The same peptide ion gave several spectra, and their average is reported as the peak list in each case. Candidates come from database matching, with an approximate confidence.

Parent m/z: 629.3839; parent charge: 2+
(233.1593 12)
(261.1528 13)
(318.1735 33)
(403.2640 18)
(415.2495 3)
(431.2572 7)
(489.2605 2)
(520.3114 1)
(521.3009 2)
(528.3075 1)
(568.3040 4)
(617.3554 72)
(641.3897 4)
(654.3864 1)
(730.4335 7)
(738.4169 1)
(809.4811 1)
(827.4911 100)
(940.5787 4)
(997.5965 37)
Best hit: FLGLPLPPYLK (very high, 99%)
Modifications: none | Monoisotopic mass: 1256.7533 Da | Bonds covered: 6 of 10 | Order not shown by the fragments: F1-L2, P8-K11
Peak identities: 233.1593 = a2; 261.1528 = b2; 318.1735 = b3; 403.2640 = a4; 431.2572 = b4; 520.3114 = y4; 528.3075 = b5; 568.3040 = int. PLPPY; 617.3554 = y5; 641.3897 = b6; 730.4335 = y6; 827.4911 = y7; 940.5787 = y8; 997.5965 = y9

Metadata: The analysed material came from Zea mays. Dissociation method: CID.